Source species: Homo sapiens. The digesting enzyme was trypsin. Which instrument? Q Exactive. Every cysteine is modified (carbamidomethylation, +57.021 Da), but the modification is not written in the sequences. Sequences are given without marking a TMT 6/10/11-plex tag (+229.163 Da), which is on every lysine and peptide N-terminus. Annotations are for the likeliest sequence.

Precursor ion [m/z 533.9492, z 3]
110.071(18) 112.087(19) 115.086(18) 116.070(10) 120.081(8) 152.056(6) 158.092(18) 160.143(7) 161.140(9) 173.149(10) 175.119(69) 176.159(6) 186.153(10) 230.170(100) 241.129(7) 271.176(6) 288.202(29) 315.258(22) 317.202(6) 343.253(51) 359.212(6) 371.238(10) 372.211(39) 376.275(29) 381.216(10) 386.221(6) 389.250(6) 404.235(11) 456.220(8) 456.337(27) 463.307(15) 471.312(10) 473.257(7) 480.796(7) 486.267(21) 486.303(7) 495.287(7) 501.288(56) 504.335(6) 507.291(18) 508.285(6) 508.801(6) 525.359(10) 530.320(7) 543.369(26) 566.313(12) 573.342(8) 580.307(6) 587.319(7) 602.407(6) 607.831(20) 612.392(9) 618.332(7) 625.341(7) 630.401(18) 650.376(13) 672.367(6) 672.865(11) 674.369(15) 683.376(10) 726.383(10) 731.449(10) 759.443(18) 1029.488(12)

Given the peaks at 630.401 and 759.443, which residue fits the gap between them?
A residue mass of 129.043, that of glutamate (E), matches the observed gap of 129.042.

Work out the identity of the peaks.
175.12: y1
288.20: y2
343.25: b1
456.34: b2
543.37: b3
630.40: b4
759.44: b5
508.80: b7^2+
566.31: b8^2+
158.09: y1-NH3
271.18: y2-NH3
371.24: y3-H3PO4
486.27: y4-H3PO4
372.21: y6-H3PO4^2+
580.31: y10-H3PO4^2+
525.36: b3-H2O
612.39: b4-H2O
607.83: b9-H3PO4^2+
315.26: a1
602.41: a4
731.45: a5
501.29: prec-H3PO4^3+
112.09: imm(R-NH3)
230.17: tag ion

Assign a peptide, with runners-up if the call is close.
* LLSSETRDT(ph)LR, 0.98

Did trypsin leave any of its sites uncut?
1 found, after R7.

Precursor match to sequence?
The expected m/z is 533.9483, making the error +1.6 ppm.